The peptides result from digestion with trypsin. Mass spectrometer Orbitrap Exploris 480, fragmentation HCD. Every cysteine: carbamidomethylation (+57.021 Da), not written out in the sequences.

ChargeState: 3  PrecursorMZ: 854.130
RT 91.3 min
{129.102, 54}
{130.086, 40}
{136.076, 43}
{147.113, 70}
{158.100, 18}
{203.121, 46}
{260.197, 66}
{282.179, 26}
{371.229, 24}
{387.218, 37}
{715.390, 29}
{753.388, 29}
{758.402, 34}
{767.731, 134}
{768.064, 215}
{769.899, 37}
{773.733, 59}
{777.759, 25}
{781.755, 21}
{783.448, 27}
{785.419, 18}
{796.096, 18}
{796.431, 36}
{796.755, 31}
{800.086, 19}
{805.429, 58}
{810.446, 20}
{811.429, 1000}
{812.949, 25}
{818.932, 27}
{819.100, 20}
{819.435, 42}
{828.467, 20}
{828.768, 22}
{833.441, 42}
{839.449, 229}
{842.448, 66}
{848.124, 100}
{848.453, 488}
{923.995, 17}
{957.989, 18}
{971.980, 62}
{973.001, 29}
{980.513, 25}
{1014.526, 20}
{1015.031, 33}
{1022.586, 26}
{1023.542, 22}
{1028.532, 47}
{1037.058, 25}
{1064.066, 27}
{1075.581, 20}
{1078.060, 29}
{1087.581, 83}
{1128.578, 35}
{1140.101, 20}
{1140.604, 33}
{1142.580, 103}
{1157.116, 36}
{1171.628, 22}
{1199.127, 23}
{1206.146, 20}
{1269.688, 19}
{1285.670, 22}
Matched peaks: 147.113: y1 +K | 260.197: y2 +L | 1022.586: y9 | 785.419: y13++ | 980.513: y16++ +NLY | 1037.058: y17++ +I | 1087.581: y18++ +T | 810.446: y20+++ +VR | 387.218: b3 +MVR | 715.390: b6 +TIN | 828.467: b7 +L | 769.899: b12++ | 1075.581: b18++ | 129.102: y1-H2O | 130.086: y1-NH3 | 1157.116: y19-NH3++ | 1142.580: b19-NH3++ | 1199.127: b20-NH3++ | 203.121: a2 | 848.124: precursor-H2O+++ | 848.453: precursor-NH3+++ | 136.076: immonium Y
Best match: MVRTINLYYNNRTVQAIVELK and a sodium ion in place of a proton (+21.982 Da), position not fixed by the fragments
Confidence in the match: 90%